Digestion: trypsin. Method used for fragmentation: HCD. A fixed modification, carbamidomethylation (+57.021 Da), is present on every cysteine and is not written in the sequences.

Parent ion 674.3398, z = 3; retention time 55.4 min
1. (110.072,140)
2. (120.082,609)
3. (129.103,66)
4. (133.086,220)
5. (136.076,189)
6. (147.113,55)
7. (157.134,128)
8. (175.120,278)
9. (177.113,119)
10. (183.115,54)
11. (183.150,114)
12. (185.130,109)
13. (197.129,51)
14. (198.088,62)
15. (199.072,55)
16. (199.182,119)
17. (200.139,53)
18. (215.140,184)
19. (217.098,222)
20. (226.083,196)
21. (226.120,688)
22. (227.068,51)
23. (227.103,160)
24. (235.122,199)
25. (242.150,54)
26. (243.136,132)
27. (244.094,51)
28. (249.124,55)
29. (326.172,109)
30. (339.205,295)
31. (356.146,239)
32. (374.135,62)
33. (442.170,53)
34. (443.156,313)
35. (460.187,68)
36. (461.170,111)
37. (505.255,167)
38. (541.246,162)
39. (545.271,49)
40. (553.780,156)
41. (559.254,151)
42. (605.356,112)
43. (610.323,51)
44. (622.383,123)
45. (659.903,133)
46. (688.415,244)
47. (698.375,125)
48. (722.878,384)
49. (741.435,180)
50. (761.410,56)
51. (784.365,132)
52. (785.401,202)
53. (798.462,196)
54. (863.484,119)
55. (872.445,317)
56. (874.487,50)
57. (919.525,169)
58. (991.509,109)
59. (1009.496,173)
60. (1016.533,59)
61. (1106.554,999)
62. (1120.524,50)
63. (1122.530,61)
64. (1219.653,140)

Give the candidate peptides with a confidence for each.
QDFSVPQLPHSSSHWLR
Reliability: 0.99

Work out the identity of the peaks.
{"immonium H": 110.072, "immonium F": 120.082, "y1": 175.120, "internal VP": 197.129, "b2-H2O": 226.083, "internal PQ": 226.120, "b2-NH3": 227.068, "internal PH": 235.122, "internal QL": 242.150, "b2": 244.094, "internal PQL": 339.205, "b3-NH3": 374.135, "b4-H2O": 460.187, "b4-NH3": 461.170, "y8^2": 505.255, "y9-NH3^2": 545.271, "y9^2": 553.780, "b5-H2O": 559.254, "y10^2": 610.323, "y5": 698.375, "y12^2": 722.878, "b7-H2O": 784.365, "y6": 785.401, "y7": 872.445, "y8": 1009.496, "y9": 1106.554}

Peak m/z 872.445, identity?
m/z 872.445 is labelled y7, which refers to the last 7 residues (SSSHWLR), charge 1+.

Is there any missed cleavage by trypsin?
None present.

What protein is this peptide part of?
Melanocyte protein PMEL (PMEL, P40967), residues 623 to 639.

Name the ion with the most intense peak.
The ion y9 accounts for m/z 1106.554: the last 9 residues (PHSSSHWLR), charge 1+.